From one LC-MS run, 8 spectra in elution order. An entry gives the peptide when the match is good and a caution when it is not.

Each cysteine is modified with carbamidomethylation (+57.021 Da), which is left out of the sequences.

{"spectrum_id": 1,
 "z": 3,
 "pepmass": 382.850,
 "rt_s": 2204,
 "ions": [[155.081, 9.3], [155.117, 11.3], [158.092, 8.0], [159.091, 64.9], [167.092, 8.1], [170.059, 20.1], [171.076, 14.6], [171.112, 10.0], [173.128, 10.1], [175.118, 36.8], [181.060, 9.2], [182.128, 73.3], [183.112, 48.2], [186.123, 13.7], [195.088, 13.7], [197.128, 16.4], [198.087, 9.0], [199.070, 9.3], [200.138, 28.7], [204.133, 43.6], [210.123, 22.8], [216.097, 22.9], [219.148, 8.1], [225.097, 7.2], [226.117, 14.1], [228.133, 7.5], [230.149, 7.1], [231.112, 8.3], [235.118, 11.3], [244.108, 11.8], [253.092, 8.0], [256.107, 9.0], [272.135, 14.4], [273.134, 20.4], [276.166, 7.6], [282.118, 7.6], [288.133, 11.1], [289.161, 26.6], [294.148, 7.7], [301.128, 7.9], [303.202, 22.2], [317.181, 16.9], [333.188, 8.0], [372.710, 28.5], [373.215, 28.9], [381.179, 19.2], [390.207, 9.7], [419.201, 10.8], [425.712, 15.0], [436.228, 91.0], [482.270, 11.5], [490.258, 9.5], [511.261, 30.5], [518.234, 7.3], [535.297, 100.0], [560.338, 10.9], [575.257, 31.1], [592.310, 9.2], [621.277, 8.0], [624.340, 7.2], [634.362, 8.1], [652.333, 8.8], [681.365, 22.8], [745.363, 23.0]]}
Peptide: TNWGIGHSM[+15.9949]K
P(correct): 99%
Competing matches: -
Molecular formula: C49H75N15O15S
Cleavages seen: 6 of 9
Stretches of unproven order: T1-N2, G4-I5, M9-K10
Annotated peaks:
* 159.091 = immonium W
* 575.257 = y5
* 511.261 = y5-CH4SO
* 745.363 = y7
* 216.097 = b2
* 681.365 = y7-CH4SO
* 381.179 = y3
* 317.181 = y3-CH4SO
* 288.133 = y5++
* 199.070 = b2-NH3
* 198.087 = b2-H2O
* 294.148 = y2
* 518.234 = y4
* 624.340 = y6-CH4SO
* 230.149 = y2-CH4SO

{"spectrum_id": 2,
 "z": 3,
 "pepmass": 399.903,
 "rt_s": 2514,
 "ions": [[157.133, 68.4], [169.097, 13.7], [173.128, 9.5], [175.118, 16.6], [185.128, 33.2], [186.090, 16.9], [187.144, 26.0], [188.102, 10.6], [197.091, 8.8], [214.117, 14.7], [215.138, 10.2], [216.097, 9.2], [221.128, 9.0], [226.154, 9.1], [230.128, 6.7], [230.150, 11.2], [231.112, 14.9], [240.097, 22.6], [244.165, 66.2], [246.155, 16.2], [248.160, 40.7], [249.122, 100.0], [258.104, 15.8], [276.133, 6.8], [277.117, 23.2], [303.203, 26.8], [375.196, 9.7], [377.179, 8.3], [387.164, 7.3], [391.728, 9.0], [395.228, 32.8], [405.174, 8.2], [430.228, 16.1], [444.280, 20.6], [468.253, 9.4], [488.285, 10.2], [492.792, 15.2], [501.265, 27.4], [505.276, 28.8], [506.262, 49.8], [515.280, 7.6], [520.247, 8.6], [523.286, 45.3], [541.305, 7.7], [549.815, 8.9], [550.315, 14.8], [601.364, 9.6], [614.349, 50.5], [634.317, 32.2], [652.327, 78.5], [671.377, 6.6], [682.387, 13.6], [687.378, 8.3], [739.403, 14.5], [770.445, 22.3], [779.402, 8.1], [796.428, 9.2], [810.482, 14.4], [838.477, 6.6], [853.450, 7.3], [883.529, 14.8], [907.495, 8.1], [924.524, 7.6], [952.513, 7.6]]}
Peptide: VNTLVRPDGVK
P(correct): 90%
Competing matches: -
Molecular formula: C52H92N16O16
Cleavages seen: 8 of 10
Stretches of unproven order: P7-D8, V10-K11
Annotated peaks:
* 303.203 = y3
* 770.445 = y7
* 492.792 = y9++
* 883.529 = y8
* 214.117 = b2
* 468.253 = b9-NH3++
* 549.815 = y10++
* 197.091 = b2-NH3
* 541.305 = y10-NH3++
* 924.524 = a9
* 952.513 = b9
* 515.280 = y5
* 671.377 = y6

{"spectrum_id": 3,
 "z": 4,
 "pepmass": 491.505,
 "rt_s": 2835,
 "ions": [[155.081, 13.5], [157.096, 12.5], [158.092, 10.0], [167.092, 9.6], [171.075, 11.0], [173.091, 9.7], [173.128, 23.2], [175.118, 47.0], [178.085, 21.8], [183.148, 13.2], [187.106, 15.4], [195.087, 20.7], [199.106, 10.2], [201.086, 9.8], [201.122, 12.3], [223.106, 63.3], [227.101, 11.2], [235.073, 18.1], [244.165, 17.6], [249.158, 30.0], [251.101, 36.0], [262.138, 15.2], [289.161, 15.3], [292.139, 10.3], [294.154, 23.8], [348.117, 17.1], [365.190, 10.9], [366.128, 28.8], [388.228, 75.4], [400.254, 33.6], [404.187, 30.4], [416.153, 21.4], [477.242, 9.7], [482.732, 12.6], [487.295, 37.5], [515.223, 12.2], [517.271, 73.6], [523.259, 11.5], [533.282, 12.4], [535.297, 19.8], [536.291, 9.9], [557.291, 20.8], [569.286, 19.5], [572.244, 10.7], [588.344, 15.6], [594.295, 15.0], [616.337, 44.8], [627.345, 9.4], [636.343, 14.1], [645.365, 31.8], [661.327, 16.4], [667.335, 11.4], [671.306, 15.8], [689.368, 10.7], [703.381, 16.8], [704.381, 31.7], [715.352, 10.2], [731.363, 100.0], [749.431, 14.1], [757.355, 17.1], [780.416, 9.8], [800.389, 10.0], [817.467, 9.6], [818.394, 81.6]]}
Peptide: VGHAGLPGHPELHCTPGVK
P(correct): 90%
Competing matches: -
Molecular formula: C86H135N27O24S
Cleavages seen: 8 of 18
Stretches of unproven order: V1-G2, G5-L6, P7-G8, P10-H13, C14-T15, P16-K19
Annotated peaks:
* 400.254 = y4
* 294.154 = b3
* 557.291 = y16+++
* 535.297 = b6
* 569.286 = y10++
* 661.327 = y6
* 157.096 = b2
* 365.190 = b4
* 689.368 = b8

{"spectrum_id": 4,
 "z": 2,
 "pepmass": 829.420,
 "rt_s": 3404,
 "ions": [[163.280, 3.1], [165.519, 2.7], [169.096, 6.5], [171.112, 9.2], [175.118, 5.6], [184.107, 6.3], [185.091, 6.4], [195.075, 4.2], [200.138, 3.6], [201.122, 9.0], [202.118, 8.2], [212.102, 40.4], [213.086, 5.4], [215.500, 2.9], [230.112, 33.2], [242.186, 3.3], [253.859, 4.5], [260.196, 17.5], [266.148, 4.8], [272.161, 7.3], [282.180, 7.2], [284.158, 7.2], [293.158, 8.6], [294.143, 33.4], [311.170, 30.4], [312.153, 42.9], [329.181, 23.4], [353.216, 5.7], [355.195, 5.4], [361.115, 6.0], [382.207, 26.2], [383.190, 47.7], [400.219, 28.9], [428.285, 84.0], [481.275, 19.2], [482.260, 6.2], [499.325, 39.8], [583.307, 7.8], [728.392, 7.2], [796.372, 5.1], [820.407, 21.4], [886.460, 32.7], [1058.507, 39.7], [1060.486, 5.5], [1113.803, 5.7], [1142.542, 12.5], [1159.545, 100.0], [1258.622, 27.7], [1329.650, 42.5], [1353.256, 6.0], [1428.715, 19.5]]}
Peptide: QTVAVTGDGTNDAPALK
P(correct): 99%
Competing matches: -
Molecular formula: C69H116N20O27
Cleavages seen: 9 of 16
Stretches of unproven order: Q1-T2, V5-T6, G7-D8, G9-T10, N11-D12, P14-A15, L16-K17
Annotated peaks:
* 428.285 = y4
* 383.190 = b4-NH3
* 312.153 = b3-NH3
* 1329.650 = y14
* 212.102 = b2-H2O
* 499.325 = y5
* 1058.507 = y11
* 230.112 = b2
* 886.460 = y9
* 311.170 = b3-H2O
* 400.219 = b4
* 1258.622 = y13
* 382.207 = b4-H2O
* 329.181 = b3
* 820.407 = parent-H2O++
* 1428.715 = y15
* 481.275 = b5-H2O
* 260.196 = y2
* 1142.542 = y12-NH3
* 171.112 = int(VA)
* 201.122 = int(TV)
* 202.118 = a2
* 583.307 = b6-NH3
* 272.161 = int(TVA)
* 728.392 = y7
* 282.180 = int(PAL)
* 169.096 = int(AP)
* 482.260 = b5-NH3
* 353.216 = int(APAL)
* 213.086 = b2-NH3
* 242.186 = y2-H2O

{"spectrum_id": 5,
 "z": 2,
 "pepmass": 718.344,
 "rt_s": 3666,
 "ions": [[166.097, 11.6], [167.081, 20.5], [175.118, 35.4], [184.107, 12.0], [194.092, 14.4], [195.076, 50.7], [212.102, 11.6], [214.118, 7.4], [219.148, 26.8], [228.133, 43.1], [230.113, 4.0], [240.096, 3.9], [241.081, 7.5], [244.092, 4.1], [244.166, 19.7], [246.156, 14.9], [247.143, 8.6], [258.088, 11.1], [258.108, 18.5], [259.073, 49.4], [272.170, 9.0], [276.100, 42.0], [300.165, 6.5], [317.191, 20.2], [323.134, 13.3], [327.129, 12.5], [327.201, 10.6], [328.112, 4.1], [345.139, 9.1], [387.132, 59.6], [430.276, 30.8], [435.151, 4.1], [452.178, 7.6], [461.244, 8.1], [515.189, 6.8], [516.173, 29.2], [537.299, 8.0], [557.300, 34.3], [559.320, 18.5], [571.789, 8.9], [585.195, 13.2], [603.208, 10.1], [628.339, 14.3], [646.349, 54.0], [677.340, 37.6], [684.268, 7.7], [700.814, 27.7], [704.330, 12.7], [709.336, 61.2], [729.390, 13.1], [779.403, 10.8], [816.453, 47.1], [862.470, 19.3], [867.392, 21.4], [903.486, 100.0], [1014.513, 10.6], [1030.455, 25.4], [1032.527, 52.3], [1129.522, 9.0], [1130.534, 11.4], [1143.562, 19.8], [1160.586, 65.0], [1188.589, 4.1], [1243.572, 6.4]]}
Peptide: QM[+15.9949]QESVASELAAR
P(correct): 99%
Competing matches: -
Molecular formula: C57H98N18O23S
Cleavages seen: 10 of 12
Stretches of unproven order: Q1-M2, V6-A7
Annotated peaks:
* 903.486 = y9
* 1160.586 = y11
* 709.336 = parent-H2O++
* 387.132 = b3-NH3
* 646.349 = y6
* 1032.527 = y10
* 259.073 = b2-NH3
* 816.453 = y8
* 276.100 = b2
* 175.118 = y1
* 430.276 = y4
* 516.173 = b4-NH3
* 317.191 = y3
* 1143.562 = y11-NH3
* 559.320 = y5
* 258.108 = int(QE)
* 246.156 = y2
* 628.339 = y6-H2O
* 327.129 = int(QES-H2O)
* 212.102 = b2-CH4SO
* 258.088 = b2-H2O
* 1014.513 = y10-H2O
* 603.208 = b5-NH3
* 345.139 = int(QES)
* 571.789 = y11-H2O++
* 515.189 = b4-H2O
* 300.165 = y3-NH3
* 230.113 = int(QE-CO)
* 240.096 = int(QE-H2O)

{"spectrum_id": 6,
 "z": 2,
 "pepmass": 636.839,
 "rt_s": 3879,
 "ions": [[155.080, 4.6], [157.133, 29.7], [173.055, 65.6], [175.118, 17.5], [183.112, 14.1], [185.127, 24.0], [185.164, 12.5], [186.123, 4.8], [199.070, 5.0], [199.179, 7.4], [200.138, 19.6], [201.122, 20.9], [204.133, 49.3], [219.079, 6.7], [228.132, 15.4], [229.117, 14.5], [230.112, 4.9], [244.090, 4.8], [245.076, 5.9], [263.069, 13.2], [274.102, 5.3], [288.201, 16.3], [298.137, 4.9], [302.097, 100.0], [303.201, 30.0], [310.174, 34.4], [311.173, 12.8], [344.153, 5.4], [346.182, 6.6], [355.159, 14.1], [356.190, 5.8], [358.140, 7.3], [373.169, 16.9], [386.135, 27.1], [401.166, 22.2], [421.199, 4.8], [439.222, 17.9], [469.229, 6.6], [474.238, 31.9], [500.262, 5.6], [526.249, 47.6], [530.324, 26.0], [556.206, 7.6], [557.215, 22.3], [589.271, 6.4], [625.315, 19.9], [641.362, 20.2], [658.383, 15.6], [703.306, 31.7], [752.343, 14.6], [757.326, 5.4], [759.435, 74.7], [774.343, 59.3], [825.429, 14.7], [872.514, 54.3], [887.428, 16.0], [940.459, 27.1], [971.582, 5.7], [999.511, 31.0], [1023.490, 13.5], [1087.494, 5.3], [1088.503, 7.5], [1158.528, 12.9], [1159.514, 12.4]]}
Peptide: GDEVLTQGGLVGK
P(correct): 45%
Competing matches: GDEVLTQGGIVGK [45%]
Mass alone cannot separate the I and L versions.
Annotated peaks for the leading candidate:
* 302.097 = b3
* 759.435 = y8
* 173.055 = b2
* 872.514 = y9
* 204.133 = y2
* 303.201 = y3
* 530.324 = y6
* 401.166 = b4
* 641.362 = y7-NH3
* 373.169 = a4
* 658.383 = y7
* 228.132 = int(GGL)
* 356.190 = int(QGGL)
* 971.582 = y10
* 344.153 = int(TQGG)
* 274.102 = a3
* 186.123 = y2-H2O

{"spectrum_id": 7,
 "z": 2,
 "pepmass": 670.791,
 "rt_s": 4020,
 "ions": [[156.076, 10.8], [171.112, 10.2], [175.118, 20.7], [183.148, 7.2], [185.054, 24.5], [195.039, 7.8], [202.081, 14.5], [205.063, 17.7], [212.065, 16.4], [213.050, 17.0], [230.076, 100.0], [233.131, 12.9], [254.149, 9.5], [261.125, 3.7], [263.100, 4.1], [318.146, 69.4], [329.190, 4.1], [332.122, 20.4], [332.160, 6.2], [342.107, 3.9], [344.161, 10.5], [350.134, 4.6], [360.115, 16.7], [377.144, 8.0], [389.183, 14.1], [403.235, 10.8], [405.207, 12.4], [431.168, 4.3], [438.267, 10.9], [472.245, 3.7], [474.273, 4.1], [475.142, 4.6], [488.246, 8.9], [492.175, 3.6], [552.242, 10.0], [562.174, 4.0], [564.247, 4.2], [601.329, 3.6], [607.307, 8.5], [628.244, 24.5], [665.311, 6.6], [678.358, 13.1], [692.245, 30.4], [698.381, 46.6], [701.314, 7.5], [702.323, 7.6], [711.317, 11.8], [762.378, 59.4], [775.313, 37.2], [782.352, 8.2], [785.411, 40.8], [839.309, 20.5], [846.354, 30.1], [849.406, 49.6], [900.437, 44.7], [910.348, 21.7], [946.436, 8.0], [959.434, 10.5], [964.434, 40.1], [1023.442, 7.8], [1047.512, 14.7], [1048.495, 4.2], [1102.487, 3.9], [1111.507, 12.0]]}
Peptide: DNFDSPLM[+15.9949]TER
P(correct): 99%
Competing matches: -
Molecular formula: C55H85N15O22S
Cleavages seen: 7 of 10
Stretches of unproven order: D1-N2, P6-L7, T9-E10
Annotated peaks:
* 230.076 = b2
* 762.378 = y6
* 849.406 = y7
* 698.381 = y6-CH4SO
* 900.437 = y8-CH4SO
* 785.411 = y7-CH4SO
* 964.434 = y8
* 175.118 = y1
* 332.122 = int(FDS-H2O)
* 213.050 = b2-NH3
* 360.115 = b3-NH3
* 212.065 = b2-H2O
* 1047.512 = y9-CH4SO
* 202.081 = a2
* 405.207 = y3
* 1111.507 = y9
* 552.242 = y4
* 488.246 = y4-CH4SO
* 377.144 = b3
* 475.142 = b4-NH3
* 350.134 = int(FDS)
* 562.174 = b5-NH3
* 601.329 = y5-CH4SO
* 492.175 = b4

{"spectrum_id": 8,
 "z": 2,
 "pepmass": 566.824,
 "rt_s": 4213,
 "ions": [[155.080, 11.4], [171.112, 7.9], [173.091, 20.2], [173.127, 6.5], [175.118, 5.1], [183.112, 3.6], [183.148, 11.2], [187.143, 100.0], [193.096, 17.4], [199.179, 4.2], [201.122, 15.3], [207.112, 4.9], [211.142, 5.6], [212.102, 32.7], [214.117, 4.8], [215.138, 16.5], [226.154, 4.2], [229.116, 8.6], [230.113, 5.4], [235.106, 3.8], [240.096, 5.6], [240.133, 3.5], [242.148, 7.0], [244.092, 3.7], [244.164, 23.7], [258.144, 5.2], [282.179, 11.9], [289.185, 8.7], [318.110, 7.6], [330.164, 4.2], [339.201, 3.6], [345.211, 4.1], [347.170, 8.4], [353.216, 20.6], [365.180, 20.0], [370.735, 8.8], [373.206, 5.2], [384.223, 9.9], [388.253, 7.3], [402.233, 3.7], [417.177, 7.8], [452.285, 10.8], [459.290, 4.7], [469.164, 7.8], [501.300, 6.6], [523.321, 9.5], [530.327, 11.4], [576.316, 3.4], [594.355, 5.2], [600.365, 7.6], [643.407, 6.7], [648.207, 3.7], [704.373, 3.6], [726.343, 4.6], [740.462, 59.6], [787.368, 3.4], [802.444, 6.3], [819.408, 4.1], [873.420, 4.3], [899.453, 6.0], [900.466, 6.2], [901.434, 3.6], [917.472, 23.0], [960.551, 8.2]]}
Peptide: ATGYPLAAVAAK
P(correct): 99%
Competing matches: -
Molecular formula: C52H85N13O15
Cleavages seen: 8 of 11
Stretches of unproven order: A1-T2, A10-K12
Annotated peaks:
* 740.462 = y8
* 212.102 = b3-H2O
* 353.216 = int(PLAA)
* 173.091 = b2
* 201.122 = y2-NH3
* 282.179 = int(PLA)
* 155.080 = b2-H2O
* 530.327 = y6
* 452.285 = int(PLAAV)
* 523.321 = int(PLAAVA)
* 370.735 = y8++
* 289.185 = y3
* 960.551 = y10
* 388.253 = y4
* 242.148 = int(AAV)
* 643.407 = y7
* 230.113 = b3
* 459.290 = y5

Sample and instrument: Digestion protease: trypsin. Fragmentation: HCD; instrument: Q Exactive.